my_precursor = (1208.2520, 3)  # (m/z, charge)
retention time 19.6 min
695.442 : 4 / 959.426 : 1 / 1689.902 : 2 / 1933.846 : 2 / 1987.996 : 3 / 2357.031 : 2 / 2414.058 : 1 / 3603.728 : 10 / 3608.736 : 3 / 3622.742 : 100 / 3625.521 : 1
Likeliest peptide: LSYGGVDVSDKFDYAW[Oxidation]NPYYGTWQVPGIALPK
Match probability: 0.35
Runners-up: none
Ions assigned:
y7 695.44
y15 1689.90
b17 1933.85
b20 +PYY 2357.03
b21 +G 2414.06
y17-H2O 1988.00
precursor 3622.74

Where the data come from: Protein digestion was performed with trypsin. Spectra from timsTOF Pro, fragmentation method CID.